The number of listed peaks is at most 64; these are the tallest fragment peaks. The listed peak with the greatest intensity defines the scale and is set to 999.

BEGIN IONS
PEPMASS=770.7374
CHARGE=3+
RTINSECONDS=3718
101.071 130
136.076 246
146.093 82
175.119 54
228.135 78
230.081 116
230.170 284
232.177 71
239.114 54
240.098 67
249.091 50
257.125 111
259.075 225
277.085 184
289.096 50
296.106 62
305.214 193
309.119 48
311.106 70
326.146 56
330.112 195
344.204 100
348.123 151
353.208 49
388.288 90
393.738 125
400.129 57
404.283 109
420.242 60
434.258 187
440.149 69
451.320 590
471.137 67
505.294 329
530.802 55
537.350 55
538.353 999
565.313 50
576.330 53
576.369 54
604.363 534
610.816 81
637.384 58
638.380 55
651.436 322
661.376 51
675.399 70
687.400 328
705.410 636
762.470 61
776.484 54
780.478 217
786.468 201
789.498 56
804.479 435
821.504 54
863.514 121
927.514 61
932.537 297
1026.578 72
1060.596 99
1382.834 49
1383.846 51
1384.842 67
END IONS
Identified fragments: 101.071 [immonium Q], 136.076 [immonium Y], 228.135 [internal VQ], 249.091 [internal M[+15.9949]E-CO], 257.125 [internal QQ], 259.075 [internal M[+15.9949]E-H2O], 277.085 [internal M[+15.9949]E], 289.096 [internal QC[+57.0215]], 305.214 [intact tag], 311.106 [internal YM[+15.9949]], 434.258 [b(1)+], 440.149 [internal YM[+15.9949]E], 451.320 [y(1)+], 471.137 [internal C[+57.0215]YM[+15.9949]], 505.294 [b(2)+], 538.353 [y(2)+], 576.369 [a(3)+], 604.363 [b(3)+], 651.436 [y(3)+], 687.400 [b(4)-H2O+], 705.410 [b(4)+], 762.470 [y(4)-H2O+], 776.484 [a(5)+], 780.478 [y(4)+], 786.468 [b(5)-H2O+], 804.479 [b(5)+], 863.514 [y(5)-CH4SO+], 927.514 [y(5)+], 932.537 [b(6)+], 1026.578 [y(6)-CH4SO+], 1060.596 [b(7)+]
ID: [+304.2071]-EAVTVQQC[+57.0215]YM[+15.9949]ELSK[+304.2071] [almost certain]
Calculated mass: 2309.1893 Da | Error: +0.5 ppm | Explained intensity: 73% | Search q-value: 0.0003 | Protein: UDP-arabinopyranose mutase 1 (RGP1, Q9SRT9) | Residues: 308-321 | Organism: Arabidopsis thaliana | Residues whose order the peaks leave open: C8-Y9

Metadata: Taxon: Arabidopsis thaliana. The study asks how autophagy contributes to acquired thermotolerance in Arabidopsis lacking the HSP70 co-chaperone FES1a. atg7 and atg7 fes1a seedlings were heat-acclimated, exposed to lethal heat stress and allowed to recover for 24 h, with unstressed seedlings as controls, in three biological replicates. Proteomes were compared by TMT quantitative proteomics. Conditions of this sample: material: seedlings; medium: MS solid medium. The proteins underwent trypsin digestion. Spectra from Q Exactive HF, fragmentation method HCD.